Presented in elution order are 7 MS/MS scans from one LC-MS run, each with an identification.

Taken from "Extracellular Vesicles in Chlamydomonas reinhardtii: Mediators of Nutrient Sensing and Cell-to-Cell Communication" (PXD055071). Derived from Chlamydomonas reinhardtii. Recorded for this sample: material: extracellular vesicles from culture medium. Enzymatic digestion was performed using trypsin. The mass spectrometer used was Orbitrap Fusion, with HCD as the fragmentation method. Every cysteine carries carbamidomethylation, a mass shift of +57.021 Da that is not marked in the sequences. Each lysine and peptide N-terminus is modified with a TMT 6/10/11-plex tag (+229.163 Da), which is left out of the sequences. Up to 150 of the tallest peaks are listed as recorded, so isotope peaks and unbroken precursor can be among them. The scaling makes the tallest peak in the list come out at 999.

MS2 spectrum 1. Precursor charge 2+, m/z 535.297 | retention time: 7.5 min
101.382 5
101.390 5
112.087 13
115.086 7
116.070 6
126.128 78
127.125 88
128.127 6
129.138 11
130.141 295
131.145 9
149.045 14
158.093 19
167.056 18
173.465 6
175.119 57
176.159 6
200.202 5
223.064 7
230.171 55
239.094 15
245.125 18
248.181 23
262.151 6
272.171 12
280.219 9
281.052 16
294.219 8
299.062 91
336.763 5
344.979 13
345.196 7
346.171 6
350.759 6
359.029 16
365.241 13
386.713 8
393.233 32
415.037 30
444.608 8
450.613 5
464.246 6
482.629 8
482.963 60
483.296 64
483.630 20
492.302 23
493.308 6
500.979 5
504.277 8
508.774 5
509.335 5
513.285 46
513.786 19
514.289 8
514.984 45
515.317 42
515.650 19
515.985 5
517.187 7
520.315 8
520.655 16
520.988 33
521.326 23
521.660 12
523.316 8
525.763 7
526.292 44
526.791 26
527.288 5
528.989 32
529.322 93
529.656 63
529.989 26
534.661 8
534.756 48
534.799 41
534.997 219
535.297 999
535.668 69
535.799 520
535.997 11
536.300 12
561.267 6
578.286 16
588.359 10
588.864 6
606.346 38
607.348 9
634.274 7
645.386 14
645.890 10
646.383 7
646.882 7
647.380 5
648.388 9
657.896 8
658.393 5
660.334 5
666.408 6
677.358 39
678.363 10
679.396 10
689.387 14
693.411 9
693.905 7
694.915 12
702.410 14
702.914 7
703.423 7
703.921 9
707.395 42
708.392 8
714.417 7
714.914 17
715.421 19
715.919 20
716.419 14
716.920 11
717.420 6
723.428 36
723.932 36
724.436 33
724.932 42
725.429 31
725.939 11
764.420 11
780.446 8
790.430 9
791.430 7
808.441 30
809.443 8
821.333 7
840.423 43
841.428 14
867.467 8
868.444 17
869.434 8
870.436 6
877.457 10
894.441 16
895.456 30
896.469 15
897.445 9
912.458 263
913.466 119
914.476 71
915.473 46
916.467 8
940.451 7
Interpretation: YVNTTSR (confidence 99%)
Modified residues: only the fixed ones
Share of listed intensity explained: 50%
Bond coverage: 6 of 6
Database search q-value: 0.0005
Organism: Chlamydomonas reinhardtii
Observed mass: 1068.579 Da
Matched peaks:
175.12	y1
262.15	y2
464.25	y4
578.29	y5
677.36	y6
393.23	b1
492.30	b2
606.35	b3
707.40	b4
808.44	b5
158.09	y1-NH3
245.13	y2-NH3
346.17	y3-NH3
561.27	y5-NH3
660.33	y6-NH3
689.39	b4-H2O
790.43	b5-H2O
877.46	b6-H2O
365.24	a1
679.40	a4
780.45	a5
526.29	precursor-H2O++
535.30	precursor++
112.09	imm. R-NH3
230.17	whole tag
126.13	reporter ion
127.13	reporter ion
128.13	reporter ion
129.14	reporter ion
130.14	reporter ion
131.15	reporter ion
493.31	b2 13C
526.79	precursor-H2O++ 13C
527.29	precursor-H2O++ 13C2
535.80	precursor++ 13C
536.30	precursor++ 13C2
607.35	b3 13C
678.36	y6 13C
708.39	b4 13C
791.43	b5-H2O 13C
809.44	b5 13C

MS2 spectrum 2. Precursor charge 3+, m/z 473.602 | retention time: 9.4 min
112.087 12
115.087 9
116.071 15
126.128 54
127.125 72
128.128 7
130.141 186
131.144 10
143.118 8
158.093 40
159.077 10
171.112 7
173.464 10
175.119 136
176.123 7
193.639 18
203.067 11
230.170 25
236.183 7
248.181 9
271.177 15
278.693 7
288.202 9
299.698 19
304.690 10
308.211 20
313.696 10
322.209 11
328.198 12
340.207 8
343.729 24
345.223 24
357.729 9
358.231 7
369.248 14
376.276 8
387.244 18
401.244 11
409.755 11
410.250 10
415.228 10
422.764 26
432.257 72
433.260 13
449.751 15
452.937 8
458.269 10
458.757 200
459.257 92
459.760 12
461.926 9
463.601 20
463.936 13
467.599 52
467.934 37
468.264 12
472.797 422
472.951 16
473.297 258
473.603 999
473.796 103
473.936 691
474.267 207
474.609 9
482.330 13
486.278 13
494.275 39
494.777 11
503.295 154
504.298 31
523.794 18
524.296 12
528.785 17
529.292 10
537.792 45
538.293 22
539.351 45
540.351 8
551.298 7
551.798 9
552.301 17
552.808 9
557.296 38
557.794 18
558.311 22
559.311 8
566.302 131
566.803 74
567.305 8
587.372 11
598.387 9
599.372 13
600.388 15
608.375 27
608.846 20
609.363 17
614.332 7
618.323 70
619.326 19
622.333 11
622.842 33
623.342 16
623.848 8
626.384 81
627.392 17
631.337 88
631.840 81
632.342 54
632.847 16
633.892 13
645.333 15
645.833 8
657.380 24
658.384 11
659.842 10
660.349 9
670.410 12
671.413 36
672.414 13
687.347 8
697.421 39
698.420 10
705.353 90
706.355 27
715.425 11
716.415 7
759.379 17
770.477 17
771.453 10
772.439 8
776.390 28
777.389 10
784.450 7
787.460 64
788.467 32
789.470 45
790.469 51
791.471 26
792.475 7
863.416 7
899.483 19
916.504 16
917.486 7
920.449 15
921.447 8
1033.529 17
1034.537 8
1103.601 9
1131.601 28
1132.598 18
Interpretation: RLGSASDASGLR (confidence 99%)
Modified residues: only the fixed ones
Share of listed intensity explained: 69%
Bond coverage: 11 of 11
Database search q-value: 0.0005
Organism: Chlamydomonas reinhardtii
Observed mass: 1417.784 Da
Matched peaks:
175.12	y1
288.20	y2
345.22	y3
432.26	y4
503.30	y5
618.32	y6
705.35	y7
776.39	y8
863.42	y9
920.45	y10
1033.53	y11
193.64	b1++
278.69	b3++
322.21	b4++
357.73	b5++
401.24	b6++
916.50	b7
458.76	b7++
494.28	b8++
537.79	b9++
1131.60	b10
566.30	b10++
622.84	b11++
158.09	y1-NH3
271.18	y2-NH3
328.20	y3-NH3
415.23	y4-NH3
687.35	y7-H2O
482.33	b2-NH3
539.35	b3-NH3
626.38	b4-NH3
313.70	b4-NH3++
697.42	b5-NH3
784.45	b6-NH3
899.48	b7-NH3
449.75	b7-H2O++
528.79	b9-H2O++
557.30	b10-H2O++
614.33	b11-NH3++
1103.60	a10
467.60	precursor-H2O+++
473.60	precursor+++
143.12	internal LG-CO
159.08	internal SA
171.11	internal LG
203.07	internal SD
112.09	imm. R-NH3
230.17	whole tag
126.13	reporter ion
127.13	reporter ion
128.13	reporter ion
130.14	reporter ion
131.14	reporter ion
176.12	y1 13C
358.23	b5++ 13C
433.26	y4 13C
459.26	b7++ 13C
459.76	b7++ 13C2
467.93	precursor-H2O+++ 13C
468.26	precursor-H2O+++ 13C2
473.94	precursor+++ 13C
474.27	precursor+++ 13C2
494.78	b8++ 13C
504.30	y5 13C
529.29	b9-H2O++ 13C
538.29	b9++ 13C
540.35	b3-NH3 13C
557.79	b10-H2O++ 13C
566.80	b10++ 13C
567.31	b10++ 13C2
619.33	y6 13C
623.34	b11++ 13C
623.85	b11++ 13C2
627.39	b4-NH3 13C
698.42	b5-NH3 13C
706.36	y7 13C
777.39	y8 13C
921.45	y10 13C
1034.54	y11 13C
1132.60	b10 13C

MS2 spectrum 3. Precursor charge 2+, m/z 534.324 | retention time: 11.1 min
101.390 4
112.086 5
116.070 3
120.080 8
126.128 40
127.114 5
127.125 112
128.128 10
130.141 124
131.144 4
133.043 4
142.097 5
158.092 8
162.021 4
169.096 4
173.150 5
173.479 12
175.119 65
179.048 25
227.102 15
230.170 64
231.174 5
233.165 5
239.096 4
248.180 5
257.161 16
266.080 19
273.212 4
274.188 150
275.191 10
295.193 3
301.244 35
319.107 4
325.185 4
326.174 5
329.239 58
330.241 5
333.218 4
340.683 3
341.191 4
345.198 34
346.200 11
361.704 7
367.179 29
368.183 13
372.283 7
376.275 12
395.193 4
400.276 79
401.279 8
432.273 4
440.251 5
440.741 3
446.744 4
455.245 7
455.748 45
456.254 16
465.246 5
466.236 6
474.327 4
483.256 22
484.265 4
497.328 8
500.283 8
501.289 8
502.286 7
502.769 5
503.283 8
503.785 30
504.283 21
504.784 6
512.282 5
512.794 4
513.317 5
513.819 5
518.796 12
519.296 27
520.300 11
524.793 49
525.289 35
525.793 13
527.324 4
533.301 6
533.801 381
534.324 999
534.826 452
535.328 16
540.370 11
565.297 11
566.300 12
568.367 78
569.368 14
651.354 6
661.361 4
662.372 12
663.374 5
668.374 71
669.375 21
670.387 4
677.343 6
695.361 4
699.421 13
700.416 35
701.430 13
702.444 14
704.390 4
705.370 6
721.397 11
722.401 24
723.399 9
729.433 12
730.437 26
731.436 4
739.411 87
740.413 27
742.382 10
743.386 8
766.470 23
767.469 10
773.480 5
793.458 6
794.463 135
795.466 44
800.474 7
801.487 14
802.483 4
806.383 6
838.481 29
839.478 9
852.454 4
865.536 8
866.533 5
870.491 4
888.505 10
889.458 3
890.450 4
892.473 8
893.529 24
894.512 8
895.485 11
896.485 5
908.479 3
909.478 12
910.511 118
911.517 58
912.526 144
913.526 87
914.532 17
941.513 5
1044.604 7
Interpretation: VAPAPEVR (confidence 95%)
Modified residues: only the fixed ones
Share of listed intensity explained: 62%
Bond coverage: 6 of 7
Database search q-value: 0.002
Organism: Chlamydomonas reinhardtii
Observed mass: 1066.633 Da
Matched peaks:
175.12	y1
274.19	y2
500.28	y4
668.37	y6
739.41	y7
329.24	b1
400.28	b2
497.33	b3
568.37	b4
794.46	b6
893.53	b7
158.09	y1-NH3
257.16	y2-NH3
483.26	y4-NH3
326.17	y6-NH3++
721.40	y7-H2O
301.24	a1
372.28	a2
540.37	a4
766.47	a6
865.54	a7
534.32	precursor++
169.10	internal AP
227.10	internal PE
395.19	internal PAPE
112.09	imm. R-NH3
230.17	whole tag
126.13	reporter ion
127.13	reporter ion
128.13	reporter ion
130.14	reporter ion
131.14	reporter ion
231.17	whole tag 13C
275.19	y2 13C
330.24	b1 13C
401.28	b2 13C
534.83	precursor++ 13C
535.33	precursor++ 13C2
569.37	b4 13C
669.38	y6 13C
740.41	y7 13C
767.47	a6 13C
795.47	b6 13C
866.53	a7 13C

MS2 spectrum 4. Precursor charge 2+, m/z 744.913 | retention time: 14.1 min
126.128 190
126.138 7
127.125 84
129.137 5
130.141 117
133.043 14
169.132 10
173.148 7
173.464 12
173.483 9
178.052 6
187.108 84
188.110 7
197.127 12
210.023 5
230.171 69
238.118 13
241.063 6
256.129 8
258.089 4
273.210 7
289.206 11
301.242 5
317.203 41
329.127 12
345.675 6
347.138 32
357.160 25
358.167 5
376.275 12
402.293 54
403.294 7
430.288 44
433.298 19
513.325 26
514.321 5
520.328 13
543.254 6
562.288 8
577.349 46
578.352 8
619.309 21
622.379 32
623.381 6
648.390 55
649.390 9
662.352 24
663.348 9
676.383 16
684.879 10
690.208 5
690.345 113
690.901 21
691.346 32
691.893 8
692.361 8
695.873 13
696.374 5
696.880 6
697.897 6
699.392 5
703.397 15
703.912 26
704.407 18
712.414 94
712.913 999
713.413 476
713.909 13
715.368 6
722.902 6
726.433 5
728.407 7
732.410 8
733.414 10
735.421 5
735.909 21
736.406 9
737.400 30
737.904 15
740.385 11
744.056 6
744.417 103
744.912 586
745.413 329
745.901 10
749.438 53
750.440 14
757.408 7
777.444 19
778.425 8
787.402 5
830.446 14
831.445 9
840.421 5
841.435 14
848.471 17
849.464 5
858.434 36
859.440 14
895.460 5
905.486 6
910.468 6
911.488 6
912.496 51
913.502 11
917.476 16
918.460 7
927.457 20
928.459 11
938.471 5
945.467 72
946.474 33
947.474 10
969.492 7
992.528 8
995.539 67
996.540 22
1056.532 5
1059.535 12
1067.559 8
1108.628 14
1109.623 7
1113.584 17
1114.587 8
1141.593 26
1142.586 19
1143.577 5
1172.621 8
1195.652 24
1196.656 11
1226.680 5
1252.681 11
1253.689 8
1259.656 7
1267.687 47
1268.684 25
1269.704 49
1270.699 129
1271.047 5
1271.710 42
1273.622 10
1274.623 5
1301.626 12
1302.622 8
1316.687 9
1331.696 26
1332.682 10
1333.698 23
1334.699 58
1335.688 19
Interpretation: SIM(ox)YTAGSGK (confidence 99%)
Modified residues: oxidation on M3
Share of listed intensity explained: 65%
Bond coverage: 9 of 9
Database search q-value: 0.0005
Organism: Chlamydomonas reinhardtii
Observed mass: 1487.811 Da
Matched peaks:
376.28	y1
433.30	y2
520.33	y3
577.35	y4
648.39	y5
749.44	y6
912.50	y7
1059.54	y8
1172.62	y9
317.20	b1
430.29	b2
740.39	b4
841.44	b5
969.49	b7
1056.53	b8
732.41	y6-NH3
995.54	y8-CH4SO
1108.63	y9-CH4SO
513.33	b3-CH4SO
676.38	b4-CH4SO
848.47	b6-CH4SO
992.53	b8-CH4SO
289.21	a1
402.29	a2
712.91	precursor-CH4SO++
735.91	precursor-H2O++
744.91	precursor++
230.17	whole tag
126.13	reporter ion
127.13	reporter ion
129.14	reporter ion
130.14	reporter ion
403.29	a2 13C
578.35	y4 13C
649.39	y5 13C
713.41	precursor-CH4SO++ 13C
713.91	precursor-CH4SO++ 13C2
736.41	precursor-H2O++ 13C
745.41	precursor++ 13C
750.44	y6 13C
913.50	y7 13C
996.54	y8-CH4SO 13C
1109.62	y9-CH4SO 13C

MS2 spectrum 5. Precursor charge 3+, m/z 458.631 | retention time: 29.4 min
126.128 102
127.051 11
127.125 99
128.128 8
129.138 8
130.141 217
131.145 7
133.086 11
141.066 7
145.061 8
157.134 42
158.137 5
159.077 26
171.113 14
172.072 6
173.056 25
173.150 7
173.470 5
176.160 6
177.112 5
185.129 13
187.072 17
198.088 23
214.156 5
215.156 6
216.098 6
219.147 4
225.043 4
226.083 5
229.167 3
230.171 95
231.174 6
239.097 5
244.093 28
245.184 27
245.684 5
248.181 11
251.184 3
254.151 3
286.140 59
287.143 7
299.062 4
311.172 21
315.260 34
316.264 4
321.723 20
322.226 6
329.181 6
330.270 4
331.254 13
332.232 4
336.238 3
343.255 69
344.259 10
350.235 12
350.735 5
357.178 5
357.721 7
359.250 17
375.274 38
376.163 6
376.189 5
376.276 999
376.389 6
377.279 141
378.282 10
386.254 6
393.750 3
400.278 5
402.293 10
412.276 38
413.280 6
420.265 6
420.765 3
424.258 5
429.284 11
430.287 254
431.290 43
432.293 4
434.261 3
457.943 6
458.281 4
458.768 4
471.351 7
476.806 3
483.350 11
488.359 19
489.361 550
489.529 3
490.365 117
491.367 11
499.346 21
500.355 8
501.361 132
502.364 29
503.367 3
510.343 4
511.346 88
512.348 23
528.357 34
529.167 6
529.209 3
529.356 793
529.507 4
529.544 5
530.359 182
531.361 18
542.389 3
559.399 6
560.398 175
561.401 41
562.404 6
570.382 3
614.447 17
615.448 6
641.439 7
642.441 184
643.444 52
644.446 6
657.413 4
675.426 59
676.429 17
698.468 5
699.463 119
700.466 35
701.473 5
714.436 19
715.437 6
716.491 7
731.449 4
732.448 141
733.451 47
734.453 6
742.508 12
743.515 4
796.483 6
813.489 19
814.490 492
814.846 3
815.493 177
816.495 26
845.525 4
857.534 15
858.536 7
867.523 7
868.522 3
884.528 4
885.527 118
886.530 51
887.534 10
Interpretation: ISVLGDALK (confidence 99%)
Modified residues: only the fixed ones
Share of listed intensity explained: 92%
Bond coverage: 8 of 8
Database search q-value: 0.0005
Organism: Chlamydomonas reinhardtii
Observed mass: 1372.871 Da
Matched peaks:
376.28	y1
489.36	y2
245.18	y2++
560.40	y3
675.43	y4
732.45	y5
845.53	y6
343.26	b1
430.29	b2
529.36	b3
642.44	b4
699.46	b5
814.49	b6
885.53	b7
359.25	y1-NH3
471.35	y2-H2O
542.39	y3-H2O
657.41	y4-H2O
714.44	y5-H2O
357.72	y5-H2O++
412.28	b2-H2O
511.35	b3-H2O
796.48	b6-H2O
867.52	b7-H2O
315.26	a1
402.29	a2
501.36	a3
614.45	a4
857.53	a7
145.06	internal GD-CO
157.13	internal AL-CO
159.08	internal DA-CO
171.11	internal LG
173.06	internal GD
185.13	internal AL
187.07	internal DA
244.09	internal GDA
286.14	internal LGD
357.18	internal LGDA
230.17	whole tag
126.13	reporter ion
127.13	reporter ion
128.13	reporter ion
129.14	reporter ion
130.14	reporter ion
131.15	reporter ion
158.14	internal AL-CO 13C
231.17	whole tag 13C
245.68	y2++ 13C
287.14	internal LGD 13C
316.26	a1 13C
344.26	b1 13C
377.28	y1 13C
378.28	y1 13C2
413.28	b2-H2O 13C
431.29	b2 13C
432.29	b2 13C2
490.37	y2 13C
491.37	y2 13C2
502.36	a3 13C
503.37	a3 13C2
512.35	b3-H2O 13C
530.36	b3 13C
531.36	b3 13C2
561.40	y3 13C
562.40	y3 13C2
615.45	a4 13C
643.44	b4 13C
644.45	b4 13C2
676.43	y4 13C
700.47	b5 13C
701.47	b5 13C2
715.44	y5-H2O 13C
733.45	y5 13C
734.45	y5 13C2
815.49	b6 13C
816.50	b6 13C2
858.54	a7 13C
868.52	b7-H2O 13C
886.53	b7 13C
887.53	b7 13C2

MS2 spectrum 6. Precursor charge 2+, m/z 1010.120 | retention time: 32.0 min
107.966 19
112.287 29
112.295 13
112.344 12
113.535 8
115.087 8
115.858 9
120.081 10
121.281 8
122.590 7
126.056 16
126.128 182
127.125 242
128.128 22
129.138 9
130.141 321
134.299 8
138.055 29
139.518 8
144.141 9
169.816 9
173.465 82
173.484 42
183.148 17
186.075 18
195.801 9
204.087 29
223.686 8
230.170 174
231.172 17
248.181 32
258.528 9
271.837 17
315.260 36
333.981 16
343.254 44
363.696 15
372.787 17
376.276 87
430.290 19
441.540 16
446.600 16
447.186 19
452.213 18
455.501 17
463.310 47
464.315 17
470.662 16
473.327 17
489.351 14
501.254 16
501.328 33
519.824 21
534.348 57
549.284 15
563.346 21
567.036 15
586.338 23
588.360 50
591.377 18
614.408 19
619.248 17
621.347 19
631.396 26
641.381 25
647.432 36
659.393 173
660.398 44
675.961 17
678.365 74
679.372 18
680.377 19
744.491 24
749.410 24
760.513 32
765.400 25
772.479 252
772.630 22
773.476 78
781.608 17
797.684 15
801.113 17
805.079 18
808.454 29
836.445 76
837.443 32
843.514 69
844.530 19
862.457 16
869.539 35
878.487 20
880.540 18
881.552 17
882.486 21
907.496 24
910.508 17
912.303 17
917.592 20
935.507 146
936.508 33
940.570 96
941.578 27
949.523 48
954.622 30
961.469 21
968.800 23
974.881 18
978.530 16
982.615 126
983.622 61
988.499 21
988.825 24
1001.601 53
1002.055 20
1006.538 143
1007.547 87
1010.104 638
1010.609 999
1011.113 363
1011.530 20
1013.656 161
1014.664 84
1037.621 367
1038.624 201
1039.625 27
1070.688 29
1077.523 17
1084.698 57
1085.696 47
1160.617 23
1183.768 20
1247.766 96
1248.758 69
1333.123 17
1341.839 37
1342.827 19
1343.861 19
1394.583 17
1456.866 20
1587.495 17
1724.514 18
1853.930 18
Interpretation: LSASALPLPPPEQLK (confidence 99%)
Modified residues: only the fixed ones
Share of listed intensity explained: 39%
Bond coverage: 11 of 14
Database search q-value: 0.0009
Observed mass: 2018.225 Da
Matched peaks:
376.28	y1
843.51	y5
940.57	y6
1037.62	y7
1247.77	y9
343.25	b1
430.29	b2
501.33	b3
588.36	b4
659.39	b5
772.48	b6
869.54	b7
982.62	b8
641.38	b5-H2O
315.26	a1
473.33	a3
631.40	a5
954.62	a8
1001.60	precursor-NH3++
452.21	internal PPEQ
230.17	whole tag
126.13	reporter ion
127.13	reporter ion
128.13	reporter ion
129.14	reporter ion
130.14	reporter ion
231.17	whole tag 13C
660.40	b5 13C
773.48	b6 13C
941.58	y6 13C
983.62	b8 13C
1038.62	y7 13C
1039.63	y7 13C2
1248.76	y9 13C

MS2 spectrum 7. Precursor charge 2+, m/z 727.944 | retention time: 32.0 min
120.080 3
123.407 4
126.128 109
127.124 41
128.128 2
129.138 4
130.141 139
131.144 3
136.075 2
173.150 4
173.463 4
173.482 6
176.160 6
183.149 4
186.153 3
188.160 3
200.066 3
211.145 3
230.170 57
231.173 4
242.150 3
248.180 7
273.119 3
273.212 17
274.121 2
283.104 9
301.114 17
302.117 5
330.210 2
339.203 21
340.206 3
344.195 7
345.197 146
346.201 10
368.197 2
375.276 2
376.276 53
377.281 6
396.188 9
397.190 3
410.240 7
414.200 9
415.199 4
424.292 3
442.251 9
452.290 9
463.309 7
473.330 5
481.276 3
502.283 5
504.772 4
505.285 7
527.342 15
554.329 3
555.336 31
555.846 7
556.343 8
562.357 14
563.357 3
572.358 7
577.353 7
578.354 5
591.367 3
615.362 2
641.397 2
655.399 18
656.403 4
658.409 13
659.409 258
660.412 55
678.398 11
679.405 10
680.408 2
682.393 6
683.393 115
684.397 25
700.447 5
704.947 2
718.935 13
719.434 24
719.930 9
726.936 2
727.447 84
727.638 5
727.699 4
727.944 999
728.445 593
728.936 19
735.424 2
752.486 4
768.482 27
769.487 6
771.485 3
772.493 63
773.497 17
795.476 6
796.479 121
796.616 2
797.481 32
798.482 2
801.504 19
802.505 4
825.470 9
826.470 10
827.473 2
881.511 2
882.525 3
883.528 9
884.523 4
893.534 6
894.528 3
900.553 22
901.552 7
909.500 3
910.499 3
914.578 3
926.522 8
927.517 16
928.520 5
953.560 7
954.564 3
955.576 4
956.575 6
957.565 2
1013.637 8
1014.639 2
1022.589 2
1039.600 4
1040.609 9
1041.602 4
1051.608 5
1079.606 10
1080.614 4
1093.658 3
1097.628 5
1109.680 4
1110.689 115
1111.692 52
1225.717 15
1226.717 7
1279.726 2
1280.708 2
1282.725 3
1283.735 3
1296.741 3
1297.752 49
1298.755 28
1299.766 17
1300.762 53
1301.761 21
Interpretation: DPLQLPWK (confidence 99%)
Modified residues: only the fixed ones
Share of listed intensity explained: 82%
Bond coverage: 7 of 7
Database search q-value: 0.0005
Organism: Chlamydomonas reinhardtii
Observed mass: 1453.873 Da
Matched peaks:
376.28	y1
562.36	y2
659.41	y3
772.49	y4
900.55	y5
1013.64	y6
1110.69	y7
555.85	y7++
345.20	b1
442.25	b2
555.34	b3
683.39	b4
796.48	b5
893.53	b6
1079.61	b7
641.40	y3-H2O
883.53	y5-NH3
1093.66	y7-NH3
527.34	a3
655.40	a4
768.48	a5
718.94	precursor-H2O++
719.43	precursor-NH3++
727.94	precursor++
183.15	internal PL-CO
211.15	internal PL
242.15	internal LQ
339.20	internal PLQ
452.29	internal PLQL
735.42	internal PLQLPW
230.17	whole tag
126.13	reporter ion
127.12	reporter ion
128.13	reporter ion
129.14	reporter ion
130.14	reporter ion
131.14	reporter ion
231.17	whole tag 13C
340.21	internal PLQ 13C
346.20	b1 13C
377.28	y1 13C
556.34	y7++ 13C
563.36	y2 13C
656.40	a4 13C
660.41	y3 13C
684.40	b4 13C
719.93	precursor-NH3++ 13C
728.45	precursor++ 13C
769.49	a5 13C
773.50	y4 13C
797.48	b5 13C
798.48	b5 13C2
901.55	y5 13C
1014.64	y6 13C
1080.61	b7 13C
1111.69	y7 13C